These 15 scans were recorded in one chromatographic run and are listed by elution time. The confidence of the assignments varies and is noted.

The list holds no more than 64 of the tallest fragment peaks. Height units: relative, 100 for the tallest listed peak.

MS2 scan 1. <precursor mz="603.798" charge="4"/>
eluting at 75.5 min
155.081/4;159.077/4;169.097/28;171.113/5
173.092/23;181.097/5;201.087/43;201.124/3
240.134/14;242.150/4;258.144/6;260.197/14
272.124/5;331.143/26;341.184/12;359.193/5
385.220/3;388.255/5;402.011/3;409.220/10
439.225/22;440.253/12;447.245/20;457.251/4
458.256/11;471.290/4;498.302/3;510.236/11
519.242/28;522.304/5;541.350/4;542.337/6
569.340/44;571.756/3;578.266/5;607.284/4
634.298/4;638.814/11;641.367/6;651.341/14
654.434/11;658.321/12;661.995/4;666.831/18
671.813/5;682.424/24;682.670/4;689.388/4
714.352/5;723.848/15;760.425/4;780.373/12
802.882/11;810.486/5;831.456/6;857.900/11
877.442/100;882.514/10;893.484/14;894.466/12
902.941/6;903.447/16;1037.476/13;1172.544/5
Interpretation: no reliable match
Precursor neutral mass: 2411.163 Da

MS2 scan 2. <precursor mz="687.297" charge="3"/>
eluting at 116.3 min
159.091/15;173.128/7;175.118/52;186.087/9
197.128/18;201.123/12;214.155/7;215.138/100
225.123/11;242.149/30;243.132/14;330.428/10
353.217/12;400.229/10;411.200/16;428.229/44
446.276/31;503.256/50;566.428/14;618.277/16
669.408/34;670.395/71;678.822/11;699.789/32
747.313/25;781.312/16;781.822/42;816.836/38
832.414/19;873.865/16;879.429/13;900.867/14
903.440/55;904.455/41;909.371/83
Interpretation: EIANAYSELNDAEDQAER + a sodium ion in place of a proton (+21.982 Da) (site open) (90%)
Source protein: Lysine--tRNA ligase (lysS, Q9HXU0)
Precursor neutral mass: 2058.869 Da
Labelled peaks: y_1 175.118 | AN internal 186.087 | a_2 215.138 | b_2-H2O 225.123 | b_2 243.132 | y_4 503.256 | y_5 618.277 | y_12++ 699.789 | y_6 747.313 | y_13++ 781.312 | y_14++ 816.836 | y_15++ 873.865 | y_16-NH3++ 900.867 | y_16++ 909.371

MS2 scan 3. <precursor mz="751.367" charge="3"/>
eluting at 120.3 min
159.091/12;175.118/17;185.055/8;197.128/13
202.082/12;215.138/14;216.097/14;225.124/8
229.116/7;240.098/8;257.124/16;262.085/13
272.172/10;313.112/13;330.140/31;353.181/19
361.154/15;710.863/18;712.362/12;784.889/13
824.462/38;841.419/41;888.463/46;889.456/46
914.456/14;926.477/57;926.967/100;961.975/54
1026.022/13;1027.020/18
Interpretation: SNQAGINFALYQAEEPRSTR (85%)
Calculated monoisotopic mass: 2251.0982 Da
Precursor neutral mass: 2251.079 Da
Order taken from the database: S1-N2, G5-I6, N7-F8, A9-T19
Labelled peaks: y_1 175.118 | b_2-NH3 185.055 | b_2 202.082 | QAG internal 257.124 | b_3-NH3 313.112 | b_3 330.140 | y_12++ 710.863 | y_14++ 841.419 | y_15-NH3++ 889.456 | y_16++ 926.477 | y_17++ 961.975 | y_18++ 1026.022

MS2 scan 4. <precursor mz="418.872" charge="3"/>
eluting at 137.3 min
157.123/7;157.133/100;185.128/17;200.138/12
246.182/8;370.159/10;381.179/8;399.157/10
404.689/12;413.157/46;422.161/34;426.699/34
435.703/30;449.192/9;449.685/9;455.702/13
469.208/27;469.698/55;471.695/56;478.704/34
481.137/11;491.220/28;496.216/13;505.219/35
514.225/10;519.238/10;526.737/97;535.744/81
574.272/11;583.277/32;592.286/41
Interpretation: unidentified
Precursor neutral mass: 1253.594 Da

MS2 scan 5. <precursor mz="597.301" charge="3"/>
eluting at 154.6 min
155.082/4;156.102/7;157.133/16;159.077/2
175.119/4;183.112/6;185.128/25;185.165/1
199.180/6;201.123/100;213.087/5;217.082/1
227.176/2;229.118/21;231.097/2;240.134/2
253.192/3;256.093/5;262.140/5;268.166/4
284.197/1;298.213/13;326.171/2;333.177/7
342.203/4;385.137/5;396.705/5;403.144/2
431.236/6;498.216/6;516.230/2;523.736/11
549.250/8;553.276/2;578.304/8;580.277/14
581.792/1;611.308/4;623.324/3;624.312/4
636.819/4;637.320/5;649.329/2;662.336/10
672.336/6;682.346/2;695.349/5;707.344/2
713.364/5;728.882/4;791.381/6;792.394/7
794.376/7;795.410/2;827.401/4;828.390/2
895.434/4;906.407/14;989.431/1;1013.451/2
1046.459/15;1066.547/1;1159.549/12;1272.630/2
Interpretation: no reliable match
Precursor neutral mass: 1788.881 Da

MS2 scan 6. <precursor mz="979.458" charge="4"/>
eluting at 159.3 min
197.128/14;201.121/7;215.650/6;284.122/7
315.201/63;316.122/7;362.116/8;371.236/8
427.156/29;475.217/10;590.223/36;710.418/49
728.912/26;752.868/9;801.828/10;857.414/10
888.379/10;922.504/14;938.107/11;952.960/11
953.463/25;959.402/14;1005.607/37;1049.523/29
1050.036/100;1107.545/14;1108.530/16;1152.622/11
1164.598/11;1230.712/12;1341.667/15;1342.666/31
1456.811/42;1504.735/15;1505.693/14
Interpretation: M(+15.99)QFQHAEAPSMEQAVAGEEEELPEGPAPVVPLEPVR (60%)
Precursor neutral mass: 3913.803 Da
Labelled peaks: PEG internal 284.122 | y_3 371.236 | y_6 710.418 | y_14++ 728.912 | b_14++ 801.828 | b_7 888.379 | b_8 959.402 | y_9 1005.607 | y_12 1230.712 | y_14 1456.811

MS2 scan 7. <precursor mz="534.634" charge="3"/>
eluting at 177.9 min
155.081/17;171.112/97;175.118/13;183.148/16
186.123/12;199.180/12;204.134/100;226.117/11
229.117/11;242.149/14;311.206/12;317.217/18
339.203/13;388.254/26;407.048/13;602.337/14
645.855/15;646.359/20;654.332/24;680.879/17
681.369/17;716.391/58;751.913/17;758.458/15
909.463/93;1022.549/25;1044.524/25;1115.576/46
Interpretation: VAAAGPLLAAELDALGK + a sodium ion in place of a proton (+21.982 Da) (site open) (90%)
Source protein: Phosphoglycerate kinase (pgk, Q9I5Y4)
Precursor neutral mass: 1600.880 Da
Labelled peaks: GP internal 155.081 | b_2 171.112 | y_2-H2O 186.123 | y_2 204.134 | AGP internal 226.117 | LD internal 229.117 | b_3 242.149 | y_3 317.217 | AGPL internal 339.203 | y_4 388.254 | y_14++ 680.879 | y_15++ 716.391 | y_16++ 751.913 | y_9 909.463 | y_10 1022.549

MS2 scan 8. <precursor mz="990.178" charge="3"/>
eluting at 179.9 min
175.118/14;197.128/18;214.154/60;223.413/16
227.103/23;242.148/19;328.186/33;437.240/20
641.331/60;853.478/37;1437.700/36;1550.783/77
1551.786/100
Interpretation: QLPEPLPANWSIAPAEDGEVLVSIHER with an M+1 precursor (60%)
Precursor neutral mass: 2967.512 Da (M+1 peak)
Labelled peaks: y_1 175.118 | a_2 214.154 | PE internal 227.103 | b_2 242.148 | LPEP internal 437.240 | y_5 641.331 | y_7 853.478 | y_14 1550.783 | y_14 isotope 1551.786

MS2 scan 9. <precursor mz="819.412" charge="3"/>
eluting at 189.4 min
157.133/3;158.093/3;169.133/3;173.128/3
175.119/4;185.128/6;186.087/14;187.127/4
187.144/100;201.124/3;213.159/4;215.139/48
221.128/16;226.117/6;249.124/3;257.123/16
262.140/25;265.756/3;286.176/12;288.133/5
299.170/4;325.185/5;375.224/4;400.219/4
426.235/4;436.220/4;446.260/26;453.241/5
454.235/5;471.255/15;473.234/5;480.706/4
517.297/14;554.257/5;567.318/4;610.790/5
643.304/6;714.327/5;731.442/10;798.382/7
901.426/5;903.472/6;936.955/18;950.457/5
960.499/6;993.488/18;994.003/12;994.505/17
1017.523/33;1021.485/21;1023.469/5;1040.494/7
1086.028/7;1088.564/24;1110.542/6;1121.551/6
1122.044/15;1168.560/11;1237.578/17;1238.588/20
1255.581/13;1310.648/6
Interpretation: TLANAIADSAAFSIAGGGDTLAAIDK with a sodium ion in place of a proton (+21.982 Da) (unlocalised) (90%)
Source protein: Phosphoglycerate kinase (pgk, Q9I5Y4)
Precursor neutral mass: 2455.214 Da
Labelled peaks: LA-CO internal 157.133 | AN-CO internal 158.093 | SI-CO internal 173.128 | LA internal 185.128 | AN internal 186.087 | a_2 187.144 | SI internal 201.124 | b_2 215.139 | ANA internal 257.123 | y_2 262.140 | b_3 286.176 | LAN internal 299.170 | y_3 375.224 | b_4 400.219 | y_4 446.260 | b_5-H2O 453.241 | b_5-NH3 454.235 | b_5 471.255 | y_5 517.297 | b_6-NH3 567.318 | y_19++ 901.426 | y_9 903.472 | y_20++ 936.955 | b_10 950.457 | y_10 960.499 | y_21++ 993.488 | y_11 1017.523 | b_11 1021.485 | y_23++ 1086.028 | y_12 1088.564 | y_24++ 1121.551 | y_24++ isotope 1122.044 | b_12 1168.560 | b_13-H2O 1237.578 | b_13-H2O isotope 1238.588 | b_13 1255.581

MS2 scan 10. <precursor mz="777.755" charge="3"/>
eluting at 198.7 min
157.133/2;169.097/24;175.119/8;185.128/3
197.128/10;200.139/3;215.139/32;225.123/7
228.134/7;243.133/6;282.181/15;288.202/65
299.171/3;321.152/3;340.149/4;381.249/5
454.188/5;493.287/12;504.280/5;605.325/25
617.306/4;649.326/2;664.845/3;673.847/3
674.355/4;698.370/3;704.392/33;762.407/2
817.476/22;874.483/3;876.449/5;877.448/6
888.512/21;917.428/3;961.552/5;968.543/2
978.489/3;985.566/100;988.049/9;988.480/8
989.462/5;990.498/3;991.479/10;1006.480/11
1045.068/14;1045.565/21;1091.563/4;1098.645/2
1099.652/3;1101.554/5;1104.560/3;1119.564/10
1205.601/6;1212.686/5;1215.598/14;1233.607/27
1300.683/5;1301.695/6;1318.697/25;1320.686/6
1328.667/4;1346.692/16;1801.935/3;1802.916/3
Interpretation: EIDGGLQTVALNLPAIVTTDLR + a sodium ion in place of a proton (+21.982 Da) (site open) (90%)
Source protein: Electron transfer flavoprotein subunit beta (etfB, Q9HZP6)
Precursor neutral mass: 2330.243 Da
Labelled peaks: AL-CO internal 157.133 | PA internal 169.097 | y_1 175.119 | AL internal 185.128 | LN-CO internal 200.139 | a_2 215.139 | b_2-H2O 225.123 | LN internal 228.134 | b_2 243.133 | LPA internal 282.181 | y_2 288.202 | GLQ internal 299.171 | PAIV internal 381.249 | y_9++ 493.287 | y_4 504.280 | y_5 605.325 | y_6 704.392 | y_7 817.476 | y_8 888.512 | b_9-H2O 917.428 | y_9-NH3 968.543 | a_10 978.489 | y_9 985.566 | b_10-NH3 989.462 | b_10 1006.480 | y_20++ 1045.068 | y_20++ isotope 1045.565 | a_11 1091.563 | y_10 1098.645 | y_10 isotope 1099.652 | b_11-H2O 1101.554 | b_11 1119.564 | y_11 1212.686 | b_12-H2O 1215.598 | b_12 1233.607 | a_13 1318.697 | b_13 1346.692

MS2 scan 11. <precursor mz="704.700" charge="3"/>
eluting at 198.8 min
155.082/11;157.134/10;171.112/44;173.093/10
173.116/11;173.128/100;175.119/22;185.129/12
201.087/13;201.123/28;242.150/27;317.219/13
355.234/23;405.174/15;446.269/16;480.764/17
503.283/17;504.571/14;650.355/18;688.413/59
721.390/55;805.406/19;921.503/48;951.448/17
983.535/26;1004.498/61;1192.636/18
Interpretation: SLGEYSALVAAESLAFADAVK (90%)
Calculated monoisotopic mass: 2111.0787 Da
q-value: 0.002
Source protein: Malonyl CoA-acyl carrier protein transacylase (fabD, G3XCZ6)
Precursor neutral mass: 2111.078 Da
Order taken from the database: S1-L2, G3-V9, A10-E12, S13-L14, A17-D18, A19-K21
Labelled peaks: AL-CO internal 157.134 | LG internal 171.112 | AE-CO internal 173.093 | a_2 173.128 | AL internal 185.129 | AE internal 201.087 | b_2 201.123 | VAA internal 242.150 | y_3 317.219 | ALVA internal 355.234 | AFAD internal 405.174 | y_5 503.283 | y_6 650.355 | y_7 721.390 | y_9 921.503 | y_12 1192.636

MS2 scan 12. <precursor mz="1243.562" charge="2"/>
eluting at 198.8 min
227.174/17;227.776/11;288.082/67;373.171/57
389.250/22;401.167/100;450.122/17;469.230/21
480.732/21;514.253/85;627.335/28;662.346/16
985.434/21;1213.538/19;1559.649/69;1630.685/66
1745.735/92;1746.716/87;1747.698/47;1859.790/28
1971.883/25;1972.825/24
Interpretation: DGDLILIDAGC(+57.02)EIDC(+57.02)YASDITR with an M+1 precursor (99%)
Calculated monoisotopic mass: 2484.1149 Da
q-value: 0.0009
Source protein: Xaa-Pro aminopeptidase (pepP, Q9HTW6)
Precursor neutral mass: 2485.109 Da (M+1 peak)
Order taken from the database: D1-D3, G10-E12, I13-D14, C15-Y16, A17-D19, I20-R22
Labelled peaks: LI internal 227.174 | b_3 288.082 | a_4 373.171 | y_3 389.250 | b_4 401.167 | b_5 514.253 | b_6 627.335 | y_6 662.346 | y_8 985.434 | y_10 1213.538 | y_13 1559.649 | y_14 1630.685 | y_15 1745.735 | y_17 1971.883

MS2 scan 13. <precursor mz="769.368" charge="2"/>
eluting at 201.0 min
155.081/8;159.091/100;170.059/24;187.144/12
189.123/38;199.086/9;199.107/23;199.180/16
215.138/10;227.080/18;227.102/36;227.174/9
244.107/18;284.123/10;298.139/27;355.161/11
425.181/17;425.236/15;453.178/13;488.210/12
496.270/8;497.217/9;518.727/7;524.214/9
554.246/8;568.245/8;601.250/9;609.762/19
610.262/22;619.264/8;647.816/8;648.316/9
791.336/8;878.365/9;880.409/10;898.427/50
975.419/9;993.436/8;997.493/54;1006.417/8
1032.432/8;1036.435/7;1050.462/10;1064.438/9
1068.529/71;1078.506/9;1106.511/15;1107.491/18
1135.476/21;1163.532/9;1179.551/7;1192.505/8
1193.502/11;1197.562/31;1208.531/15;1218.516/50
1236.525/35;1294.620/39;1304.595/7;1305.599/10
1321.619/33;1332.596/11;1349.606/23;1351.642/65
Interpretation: WGPEAVESWATLLG plus a sodium ion in place of a proton (+21.982 Da), site not determined (90%)
Source protein: MvaT (mvaT, Q9HW86)
Precursor neutral mass: 1536.721 Da
Labelled peaks: GP internal 155.081 | imm W 159.091 | TL-CO internal 187.144 | y_2 189.123 | PE-CO internal 199.107 | LL-CO internal 199.180 | TL internal 215.138 | PE internal 227.102 | LL internal 227.174 | b_2 244.107 | GPE internal 284.123 | PEA internal 298.139 | GPEA internal 355.161 | b_7 791.336 | b_8 878.365 | y_8-H2O 880.409 | y_8 898.427 | y_9 997.493 | b_9 1064.438 | y_10 1068.529 | b_10 1135.476 | y_11-H2O 1179.551 | y_11 1197.562 | a_11 1208.531 | b_11-H2O 1218.516 | b_11 1236.525 | y_12 1294.620 | a_12 1321.619 | b_12 1349.606 | y_13 1351.642

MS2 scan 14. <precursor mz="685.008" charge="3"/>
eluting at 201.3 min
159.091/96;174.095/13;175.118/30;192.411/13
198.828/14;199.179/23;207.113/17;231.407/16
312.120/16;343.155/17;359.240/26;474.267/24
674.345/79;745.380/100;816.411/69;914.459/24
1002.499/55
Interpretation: GTSTFDGLSLAWAAAEDLAR with an M+1 precursor (90%)
Calculated monoisotopic mass: 2050.9960 Da
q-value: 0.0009
Source protein: DNA mismatch repair protein MutS (mutS, Q9HY08)
Precursor neutral mass: 2052.002 Da (M+1 peak)
Order taken from the database: G1-A11, A15-E16, L18-A19
Labelled peaks: imm W 159.091 | y_1 175.118 | y_3 359.240 | y_4 474.267 | y_6 674.345 | y_7 745.380 | y_8 816.411 | y_9 1002.499

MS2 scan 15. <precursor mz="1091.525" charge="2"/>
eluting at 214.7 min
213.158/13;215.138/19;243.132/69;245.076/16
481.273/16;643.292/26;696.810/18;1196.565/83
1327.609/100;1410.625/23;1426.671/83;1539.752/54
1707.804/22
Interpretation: VDGEELLVMGESEILAVLED with a sodium ion in place of a proton (+21.982 Da) (unlocalised) (40%)
Precursor neutral mass: 2181.035 Da
Labelled peaks: LV internal 213.158 | EL-CO internal 215.138 | EL internal 243.132 | y_2-H2O 245.076 | b_6 643.292 | y_11 1196.565 | y_12 1327.609 | y_13 1426.671 | y_14 1539.752 | b_16 1707.804

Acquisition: Source organism: Pseudomonas aeruginosa PAO1. Experimental condition: material: cells; medium: M9 minimal medium; time: 16 h (mid-log phase). The protease used was trypsin. The instrument in this experiment was Q Exactive.